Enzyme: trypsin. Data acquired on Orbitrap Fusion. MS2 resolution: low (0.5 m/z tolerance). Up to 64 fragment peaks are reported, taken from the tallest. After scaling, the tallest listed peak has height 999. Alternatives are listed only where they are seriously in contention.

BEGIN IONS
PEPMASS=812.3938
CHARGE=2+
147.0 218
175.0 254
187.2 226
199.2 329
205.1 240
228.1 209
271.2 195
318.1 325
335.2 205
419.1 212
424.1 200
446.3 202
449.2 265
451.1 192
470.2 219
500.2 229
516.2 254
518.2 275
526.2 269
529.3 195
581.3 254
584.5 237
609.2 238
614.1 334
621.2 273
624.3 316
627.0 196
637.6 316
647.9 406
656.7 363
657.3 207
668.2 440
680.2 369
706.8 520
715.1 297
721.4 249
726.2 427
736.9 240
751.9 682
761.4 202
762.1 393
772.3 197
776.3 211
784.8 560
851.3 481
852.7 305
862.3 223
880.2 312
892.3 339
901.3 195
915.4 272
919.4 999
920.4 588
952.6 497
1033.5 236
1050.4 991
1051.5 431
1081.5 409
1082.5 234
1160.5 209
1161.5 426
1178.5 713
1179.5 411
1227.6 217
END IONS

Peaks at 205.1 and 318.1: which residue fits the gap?
Measured gap 113.0 versus residue mass 113.1: a match to leucine or isoleucine (L/I).

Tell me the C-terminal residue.
Arginine [R].

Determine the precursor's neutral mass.
1622.773 Da. Working: subtract the proton mass 1.00728 from the m/z, then multiply by 2.

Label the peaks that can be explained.
175.0 (y1+ +R), 518.2 (y4+ +TEL), 761.4 (y6+ +NE), 862.3 (y7+ +T), 919.4 (y8+ +G), 1050.4 (y9+ +M), 526.2 (y9++), 1178.5 (y10+ +Q), 205.1 (b2+ +FG), 318.1 (b3+ +L), 446.3 (b4+ +Q), 500.2 (y4-H2O+), 1033.5 (y9-NH3+), 1160.5 (y10-H2O+), 920.4 (y8+ 13C), 1051.5 (y9+ 13C), 1179.5 (y10+ 13C)

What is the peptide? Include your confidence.
FGLQQMGTNETELR
Probability: 0.99

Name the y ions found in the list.
y1, y4, y6, y7, y8, y9 and y10.

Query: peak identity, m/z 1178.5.
m/z 1178.5 is identified as y10+, representing the last 10 residues (QMGTNETELR), charge 1+.